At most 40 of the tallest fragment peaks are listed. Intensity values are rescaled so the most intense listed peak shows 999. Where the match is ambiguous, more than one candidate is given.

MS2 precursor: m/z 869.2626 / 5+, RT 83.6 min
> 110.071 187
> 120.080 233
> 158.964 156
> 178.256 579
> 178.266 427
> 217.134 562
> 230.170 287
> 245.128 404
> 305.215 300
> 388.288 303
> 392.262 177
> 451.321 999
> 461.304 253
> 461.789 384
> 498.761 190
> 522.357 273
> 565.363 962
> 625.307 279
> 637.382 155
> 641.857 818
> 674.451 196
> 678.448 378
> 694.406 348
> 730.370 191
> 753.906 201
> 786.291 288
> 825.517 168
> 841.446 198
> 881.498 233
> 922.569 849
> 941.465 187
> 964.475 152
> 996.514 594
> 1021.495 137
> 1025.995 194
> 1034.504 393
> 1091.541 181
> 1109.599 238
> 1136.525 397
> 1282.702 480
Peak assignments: 451.321 y1+ +K[TMTpro], 565.363 y2+ +N, 678.448 y3+ +I, 825.517 y4+ +F, 922.569 y5+ +P, 461.789 y5++, 674.451 b3+ +IK[TMTpro]Q, 1282.702 b8+, 641.857 b8++, 941.465 b14++, 1034.504 b16++ +AD, 1025.995 b16-NH3++, 217.134 internal-PF-CO, 245.128 internal-PF, 996.514 internal-PK[TMTpro]GYMD, 110.071 imm(H), 120.080 imm(F), 305.215 tag ion
Top candidate: IK[TMTpro]QHLENDPGSNEDADIPK[TMTpro]GYMDLMPFINK[TMTpro]
Assignment confidence: 0.90
PTMs: a TMTpro tag on K2, a TMTpro tag on K19 and a TMTpro tag on K30
Intensity explained: 60%
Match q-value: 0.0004
Protein match: Thioredoxin-like protein 1 (Txnl1, Q8CDN6)

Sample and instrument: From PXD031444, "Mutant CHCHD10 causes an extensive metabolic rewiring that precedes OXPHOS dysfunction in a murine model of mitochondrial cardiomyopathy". The material is from Mus musculus. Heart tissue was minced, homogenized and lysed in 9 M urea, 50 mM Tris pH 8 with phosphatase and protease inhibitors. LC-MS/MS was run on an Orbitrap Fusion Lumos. Sample details: material: heart. The enzyme used for digestion was trypsin. Run on Orbitrap Fusion Lumos, fragmented with HCD.